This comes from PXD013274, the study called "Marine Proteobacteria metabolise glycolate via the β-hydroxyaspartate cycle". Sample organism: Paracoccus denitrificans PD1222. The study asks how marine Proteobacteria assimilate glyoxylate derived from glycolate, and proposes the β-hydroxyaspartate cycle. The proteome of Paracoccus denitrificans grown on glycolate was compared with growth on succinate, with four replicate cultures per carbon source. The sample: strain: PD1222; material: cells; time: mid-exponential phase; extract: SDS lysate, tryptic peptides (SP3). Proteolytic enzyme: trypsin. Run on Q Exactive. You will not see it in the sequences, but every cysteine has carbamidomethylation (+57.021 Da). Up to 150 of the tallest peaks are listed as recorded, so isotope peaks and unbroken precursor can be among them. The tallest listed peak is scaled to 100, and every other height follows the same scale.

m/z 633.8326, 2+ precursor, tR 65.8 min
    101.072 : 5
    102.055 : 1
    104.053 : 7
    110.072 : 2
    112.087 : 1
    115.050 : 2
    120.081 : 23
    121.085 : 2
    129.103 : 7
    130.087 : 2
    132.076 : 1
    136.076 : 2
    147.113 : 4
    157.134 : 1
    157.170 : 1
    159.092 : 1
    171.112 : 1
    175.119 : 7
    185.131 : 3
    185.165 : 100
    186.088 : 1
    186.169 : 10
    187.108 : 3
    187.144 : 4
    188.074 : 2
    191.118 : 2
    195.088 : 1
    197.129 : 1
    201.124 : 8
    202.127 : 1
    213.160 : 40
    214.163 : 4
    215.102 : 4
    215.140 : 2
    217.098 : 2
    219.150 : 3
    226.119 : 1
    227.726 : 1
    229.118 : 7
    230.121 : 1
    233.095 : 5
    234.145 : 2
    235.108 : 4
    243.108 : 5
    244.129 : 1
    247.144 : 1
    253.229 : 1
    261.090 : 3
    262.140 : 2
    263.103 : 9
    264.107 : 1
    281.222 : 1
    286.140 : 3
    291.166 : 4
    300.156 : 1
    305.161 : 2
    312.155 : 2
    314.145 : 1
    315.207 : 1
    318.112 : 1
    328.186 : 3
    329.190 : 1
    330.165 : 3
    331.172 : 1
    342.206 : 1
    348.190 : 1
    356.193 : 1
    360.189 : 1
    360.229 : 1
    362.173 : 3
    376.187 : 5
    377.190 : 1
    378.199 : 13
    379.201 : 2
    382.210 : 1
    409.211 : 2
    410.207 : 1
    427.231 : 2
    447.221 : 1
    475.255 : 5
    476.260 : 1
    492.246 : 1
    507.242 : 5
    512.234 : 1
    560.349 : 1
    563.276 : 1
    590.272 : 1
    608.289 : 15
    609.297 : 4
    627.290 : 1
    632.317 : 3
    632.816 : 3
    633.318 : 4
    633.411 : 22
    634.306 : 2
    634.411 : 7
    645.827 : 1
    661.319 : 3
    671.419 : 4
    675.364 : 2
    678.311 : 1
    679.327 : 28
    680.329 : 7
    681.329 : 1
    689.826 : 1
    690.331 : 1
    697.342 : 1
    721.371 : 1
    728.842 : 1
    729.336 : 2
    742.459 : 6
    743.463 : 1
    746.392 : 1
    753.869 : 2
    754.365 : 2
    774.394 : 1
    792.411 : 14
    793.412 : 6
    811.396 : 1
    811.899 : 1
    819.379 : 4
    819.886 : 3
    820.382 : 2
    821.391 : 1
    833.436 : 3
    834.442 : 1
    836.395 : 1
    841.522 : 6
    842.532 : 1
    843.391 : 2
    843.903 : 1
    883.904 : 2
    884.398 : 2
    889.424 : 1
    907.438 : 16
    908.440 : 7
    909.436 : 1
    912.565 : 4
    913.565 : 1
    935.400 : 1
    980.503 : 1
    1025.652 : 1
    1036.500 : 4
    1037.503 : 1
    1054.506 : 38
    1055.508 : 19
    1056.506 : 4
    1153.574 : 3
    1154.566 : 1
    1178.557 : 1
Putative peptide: LVFDIATESGSK
Match confidence: secure
Elemental formula: C56H91N13O20; Calculated monoisotopic mass: 1265.6503 Da; Mass error: +0.2 ppm; Cleavages seen: 11 of 11; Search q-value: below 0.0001; Protein: UPF0262 protein Pden_1958 (Pden_1958, A1B3F6); Position in protein: 68-79
Identified fragments:
mz,ion
147.113,y_1
234.145,y_2
291.166,y_3
378.199,y_4
507.242,y_5
608.289,y_6
679.327,y_7
792.411,y_8
907.438,y_9
1054.506,y_10
1153.574,y_11
213.160,b_2
360.229,b_3
475.255,b_4
129.103,y_1-18
130.087,y_1-17
360.189,y_4-18
661.319,y_7-18
774.394,y_8-18
889.424,y_9-18
1036.500,y_10-18
185.165,a_2
201.124,internal-DI-28
219.150,internal-VF-28
229.118,internal-DI
235.108,internal-FD-28
247.144,internal-VF
263.103,internal-FD
300.156,internal-DIA
362.173,internal-VFD
376.187,internal-FDI
447.221,internal-FDIA
102.055,imm(E)
120.081,imm(F)
121.085,imm(F)+i
186.169,a_2+i
202.127,internal-DI-28+i
214.163,b_2+i
230.121,internal-DI+i
264.107,internal-FD+i
377.190,internal-FDI+i
379.201,y_4+i
476.260,b_4+i
609.297,y_6+i
680.329,y_7+i
681.329,y_7+2i
793.412,y_8+i
908.440,y_9+i
909.436,y_9+2i
1037.503,y_10-18+i
1055.508,y_10+i
1056.506,y_10+2i